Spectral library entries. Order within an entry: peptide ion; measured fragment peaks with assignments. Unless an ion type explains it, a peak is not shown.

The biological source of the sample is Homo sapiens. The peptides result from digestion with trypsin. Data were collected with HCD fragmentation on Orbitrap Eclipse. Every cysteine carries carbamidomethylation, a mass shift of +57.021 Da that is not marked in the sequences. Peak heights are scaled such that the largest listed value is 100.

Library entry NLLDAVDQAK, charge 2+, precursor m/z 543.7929
129.102/7 "y1-H2O"
130.086/4 "y1-NH3"
147.113/6 "y1"
200.139/100 "a2"
201.123/6 "y2-NH3"
218.150/4 "y2"
228.134/36 "b2"
229.116/4 "int. LD"
286.140/4 "int. DAV"
300.156/5 "int. LDA"
329.181/7 "y3-NH3"
341.217/10 "b3"
346.207/10 "y3"
399.225/4 "int. LDAV"
461.232/14 "y4"
560.303/10 "y5"
631.339/26 "y6"
746.366/59 "y7"
859.449/69 "y8"
Match confidence: high, 99%

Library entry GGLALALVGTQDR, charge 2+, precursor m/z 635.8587
157.133/5 "int. LA-CO"
175.118/20 "y1"
185.129/10 "int. LA"
200.139/5 "a3"
228.134/41 "b3"
256.166/6 "int. ALA"
271.177/13 "a4"
299.171/36 "b4"
384.260/16 "a5"
412.256/10 "b5"
418.202/4 "y3"
455.300/12 "a6"
483.292/23 "b6"
519.252/9 "y4"
559.247/5 "y5-NH3"
568.379/4 "a7"
576.272/72 "y5"
596.374/5 "b7"
675.340/66 "y6"
788.424/71 "y7"
841.449/4 "y8-H2O"
859.461/100 "y8"
972.547/45 "y9"
1043.583/14 "y10"
Match confidence: high, 99%

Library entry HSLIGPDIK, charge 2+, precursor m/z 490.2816
129.102/100 "y1-H2O"
130.087/28 "y1-NH3"
147.113/53 "y1"
225.099/23 "b2"
260.198/24 "y2"
529.291/21 "y5"
702.362/34 "b7-H2O"
720.375/23 "b7"
755.478/30 "y7"
842.499/26 "y8"
Match confidence: high, 99%

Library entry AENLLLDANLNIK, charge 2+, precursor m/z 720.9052
129.102/88 "y1-H2O"
130.086/38 "y1-NH3"
147.113/50 "y1"
201.087/59 "b2"
315.129/83 "b3"
374.243/74 "y3"
400.220/57 "a4"
428.215/47 "b4"
672.413/33 "y6"
787.434/100 "y7"
900.504/91 "y8"
Match confidence: high, 99%

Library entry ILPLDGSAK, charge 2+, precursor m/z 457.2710
129.102/25 "y1-H2O"
130.086/11 "y1-NH3"
147.113/14 "y1"
199.181/59 "a2"
201.124/8 "y2-NH3"
218.149/8 "y2"
227.176/10 "b2"
344.186/64 "y7²⁺"
362.205/16 "y4"
477.231/29 "y5"
590.317/26 "y6"
687.365/100 "y7"
Match confidence: high, 99%